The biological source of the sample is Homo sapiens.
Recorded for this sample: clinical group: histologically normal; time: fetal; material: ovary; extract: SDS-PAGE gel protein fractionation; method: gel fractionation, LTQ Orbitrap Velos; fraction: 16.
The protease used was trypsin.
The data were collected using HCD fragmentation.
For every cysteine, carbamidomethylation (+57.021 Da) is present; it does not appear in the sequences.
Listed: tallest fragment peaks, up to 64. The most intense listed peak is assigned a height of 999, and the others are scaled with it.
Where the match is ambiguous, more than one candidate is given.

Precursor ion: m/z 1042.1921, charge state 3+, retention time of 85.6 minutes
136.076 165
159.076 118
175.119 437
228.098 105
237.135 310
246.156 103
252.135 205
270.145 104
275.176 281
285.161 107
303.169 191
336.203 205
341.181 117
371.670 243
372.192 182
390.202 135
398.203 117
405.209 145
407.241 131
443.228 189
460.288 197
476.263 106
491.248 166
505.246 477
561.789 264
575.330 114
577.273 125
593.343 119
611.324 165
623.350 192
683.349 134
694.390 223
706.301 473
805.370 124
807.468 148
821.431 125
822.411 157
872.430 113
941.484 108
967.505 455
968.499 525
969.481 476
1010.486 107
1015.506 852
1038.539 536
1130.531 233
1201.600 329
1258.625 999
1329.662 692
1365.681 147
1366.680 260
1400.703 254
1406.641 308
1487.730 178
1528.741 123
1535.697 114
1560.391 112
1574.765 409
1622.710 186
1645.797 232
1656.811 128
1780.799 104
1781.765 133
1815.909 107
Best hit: VHVASVNNFPTAAGLASSAAGYACLAYTLAR as its M+1 isotope
Match probability: 0.50
Alternatives: VHVASVNN[+0.9840]FPTAAGLASSAAGYACLAYTLAR - 0.20; VHVASVN[+0.9840]NFPTAAGLASSAAGYACLAYTLAR - 0.15
Organism: Homo sapiens
Interpreted peaks (top candidate):
136.076 165 imm. Y
159.076 118 int(AS)
175.119 437 y1
228.098 105 n/a
237.135 310 b2
246.156 103 y2
252.135 205 int(PTA-18)
270.145 104 int(PTA)
275.176 281 n/a
285.161 107 n/a
303.169 191 y5-18^2
336.203 205 b3
341.181 117 int(PTAA)
371.670 243 n/a
372.192 182 n/a
390.202 135 n/a
398.203 117 int(PTAAG)
405.209 145 n/a
407.241 131 b4
443.228 189 n/a
460.288 197 y4
476.263 106 b5-18
491.248 166 n/a
505.246 477 n/a
561.789 264 n/a
575.330 114 b6-18
577.273 125 n/a
593.343 119 b6
611.324 165 n/a
623.350 192 y5
683.349 134 b14^2
694.390 223 y6
706.301 473 n/a
805.370 124 n/a
807.468 148 y7
821.431 125 b8
822.411 157 n/a
872.430 113 n/a
941.484 108 n/a
967.505 455 y8
968.499 525 b9
969.481 476 n/a
1010.486 107 n/a
1015.506 852 n/a
1038.539 536 y9
1130.531 233 n/a
1201.600 329 y10
1258.625 999 y11
1329.662 692 y12
1365.681 147 b14
1366.680 260 b14 M+1
1400.703 254 y13
1406.641 308 n/a
1487.730 178 y14
1528.741 123 n/a
1535.697 114 n/a
1560.391 112 n/a
1574.765 409 y15
1622.710 186 n/a
1645.797 232 y16
1656.811 128 n/a
1780.799 104 n/a
1781.765 133 n/a
1815.909 107 y18